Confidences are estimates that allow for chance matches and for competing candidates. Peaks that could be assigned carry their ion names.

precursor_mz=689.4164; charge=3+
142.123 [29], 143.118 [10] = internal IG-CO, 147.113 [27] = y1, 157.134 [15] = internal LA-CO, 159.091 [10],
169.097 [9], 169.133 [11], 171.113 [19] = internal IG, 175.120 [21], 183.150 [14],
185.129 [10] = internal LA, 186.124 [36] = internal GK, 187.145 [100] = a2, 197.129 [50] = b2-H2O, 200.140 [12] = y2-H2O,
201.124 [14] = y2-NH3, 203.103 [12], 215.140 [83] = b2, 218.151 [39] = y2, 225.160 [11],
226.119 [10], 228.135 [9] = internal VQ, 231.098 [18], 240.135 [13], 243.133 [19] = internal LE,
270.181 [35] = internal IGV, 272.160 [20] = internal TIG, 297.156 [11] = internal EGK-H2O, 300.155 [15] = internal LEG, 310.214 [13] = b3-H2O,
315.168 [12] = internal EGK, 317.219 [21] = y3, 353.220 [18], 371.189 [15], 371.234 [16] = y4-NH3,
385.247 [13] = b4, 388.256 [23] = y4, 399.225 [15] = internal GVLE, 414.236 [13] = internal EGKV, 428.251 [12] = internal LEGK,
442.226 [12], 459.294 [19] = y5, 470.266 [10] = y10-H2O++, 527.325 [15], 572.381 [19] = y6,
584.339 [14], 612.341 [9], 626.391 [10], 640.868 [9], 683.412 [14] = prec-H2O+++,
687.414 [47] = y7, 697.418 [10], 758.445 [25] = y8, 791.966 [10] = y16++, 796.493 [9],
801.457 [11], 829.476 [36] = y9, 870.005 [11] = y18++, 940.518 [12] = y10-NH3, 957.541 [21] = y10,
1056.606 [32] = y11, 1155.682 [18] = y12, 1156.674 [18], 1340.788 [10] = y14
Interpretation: ITIGVLEGKVVQAADLAAVAK
Confidence: firm, 99%
PTMs: none
Intensity explained: 76%
Bond coverage: 17 of 20
From protein: Multifunctional fusion protein (rplJL, A0A0K2G9H7)
Residues: 109-129
Observed mass: 2065.227 Da
Order not shown by the fragments: I1-T2, L6-E7, G8-K9

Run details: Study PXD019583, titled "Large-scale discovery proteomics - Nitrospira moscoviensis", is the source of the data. Organism(s): Nitrospira moscoviensis. Sample conditions: strain: M-1; genome: NZ_CP011801.1; material: cells; medium: NOB mineral salts medium with nitrite; setting: membrane bioreactor, steady state; extract: membrane protein fraction (DDM solubilised). Digestion of the proteins employed trypsin. MS/MS acquired on Q Exactive.